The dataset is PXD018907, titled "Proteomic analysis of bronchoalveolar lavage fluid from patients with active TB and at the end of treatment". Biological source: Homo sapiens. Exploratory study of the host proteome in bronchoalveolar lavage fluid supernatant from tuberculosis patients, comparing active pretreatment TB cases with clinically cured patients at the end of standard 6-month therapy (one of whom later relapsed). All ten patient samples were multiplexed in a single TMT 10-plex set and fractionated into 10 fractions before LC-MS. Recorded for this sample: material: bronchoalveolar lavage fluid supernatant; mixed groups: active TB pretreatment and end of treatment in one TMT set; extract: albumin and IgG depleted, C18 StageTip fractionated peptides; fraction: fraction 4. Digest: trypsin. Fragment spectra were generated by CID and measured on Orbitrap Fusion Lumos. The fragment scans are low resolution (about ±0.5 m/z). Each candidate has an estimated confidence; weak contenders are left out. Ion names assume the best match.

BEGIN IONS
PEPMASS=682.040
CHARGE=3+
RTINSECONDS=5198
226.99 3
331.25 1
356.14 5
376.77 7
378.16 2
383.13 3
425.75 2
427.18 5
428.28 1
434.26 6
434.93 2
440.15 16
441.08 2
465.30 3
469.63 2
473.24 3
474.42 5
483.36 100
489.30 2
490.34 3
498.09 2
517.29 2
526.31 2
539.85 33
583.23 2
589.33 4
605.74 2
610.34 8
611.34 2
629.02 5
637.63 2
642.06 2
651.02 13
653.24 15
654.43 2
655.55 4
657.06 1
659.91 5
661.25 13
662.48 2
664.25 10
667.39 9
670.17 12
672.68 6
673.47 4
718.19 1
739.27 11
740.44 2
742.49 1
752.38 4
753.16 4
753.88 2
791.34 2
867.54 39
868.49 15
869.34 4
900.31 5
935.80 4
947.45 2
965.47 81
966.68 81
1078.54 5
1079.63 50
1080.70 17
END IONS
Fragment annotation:
383.13 y3
440.15 y4
610.34 y6
739.27 y7
965.47 y9
483.36 y9^2+
1078.54 y10
539.85 y10^2+
490.34 b2
752.38 b4
867.54 b5
1079.63 b7
653.24 b3 or b9^2+
441.08 y4 isotope
611.34 y6 isotope
740.44 y7 isotope
1080.70 b7 isotope
Sequences that fit:
#1 [TMT6plex]-FIYVDVLPEEAVGHAR: 99%
Mods: a TMT 6/10/11-plex tag on the N-terminus | Formula: C92[13C]4H147N22[15N]O26 | Theoretical neutral mass: 2043.0992 Da | Explained intensity: 59% | Bonds covered: 9 of 15 | Taxon: Homo sapiens | Precursor neutral mass: 2043.098 Da | Order not shown by the fragments: F1-I2, Y3-V4, P8-E9, A11-V12, H14-R16